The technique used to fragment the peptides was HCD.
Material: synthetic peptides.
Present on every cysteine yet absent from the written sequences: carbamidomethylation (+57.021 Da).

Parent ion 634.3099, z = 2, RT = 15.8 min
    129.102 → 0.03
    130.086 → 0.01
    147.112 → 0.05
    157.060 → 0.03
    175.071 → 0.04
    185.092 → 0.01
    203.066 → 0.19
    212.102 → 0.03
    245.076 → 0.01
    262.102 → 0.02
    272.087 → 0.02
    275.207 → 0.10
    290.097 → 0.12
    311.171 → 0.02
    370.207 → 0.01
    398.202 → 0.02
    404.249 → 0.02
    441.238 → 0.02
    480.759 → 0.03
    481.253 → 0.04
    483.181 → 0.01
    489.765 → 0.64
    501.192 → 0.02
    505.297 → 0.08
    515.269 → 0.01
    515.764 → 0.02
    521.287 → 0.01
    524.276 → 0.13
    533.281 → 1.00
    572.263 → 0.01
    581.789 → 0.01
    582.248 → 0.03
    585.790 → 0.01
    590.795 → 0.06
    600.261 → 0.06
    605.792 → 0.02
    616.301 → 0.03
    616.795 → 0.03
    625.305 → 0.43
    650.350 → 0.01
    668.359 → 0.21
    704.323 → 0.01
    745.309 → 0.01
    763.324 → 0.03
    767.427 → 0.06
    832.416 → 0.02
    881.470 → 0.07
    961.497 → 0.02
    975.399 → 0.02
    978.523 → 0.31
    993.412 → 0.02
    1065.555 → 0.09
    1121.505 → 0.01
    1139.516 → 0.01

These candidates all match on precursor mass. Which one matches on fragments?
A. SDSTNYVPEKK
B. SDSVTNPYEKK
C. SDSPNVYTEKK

C.

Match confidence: high
Matched peaks:
* 129.10 = y1-H2O
* 130.09 = y1-NH3
* 147.11 = y1
* 175.07 = a2
* 185.09 = internal SP
* 203.07 = b2
* 212.10 = internal PN
* 262.10 = a3
* 272.09 = b3-H2O
* 275.21 = y2
* 290.10 = b3
* 311.17 = internal PNV
* 398.20 = internal SPNV
* 404.25 = y3
* 441.24 = y7^2+
* 480.76 = y8-H2O^2+
* 481.25 = y8-NH3^2+
* 483.18 = b5-H2O
* 489.77 = y8^2+
* 501.19 = b5
* 505.30 = y4
* 524.28 = y9-H2O^2+
* 533.28 = y9^2+
* 572.26 = a6
* 581.79 = y10-H2O^2+
* 582.25 = b6-H2O
* 590.80 = y10^2+
* 600.26 = b6
* 625.31 = precursor-H2O^2+
* 650.35 = y5-H2O
* 668.36 = y5
* 704.32 = internal PNVYTE
* 745.31 = b7-H2O
* 763.32 = b7
* 767.43 = y6
* 881.47 = y7
* 961.50 = y8-NH3
* 975.40 = b9-H2O
* 978.52 = y8
* 993.41 = b9
* 1065.56 = y9
* 1121.51 = b10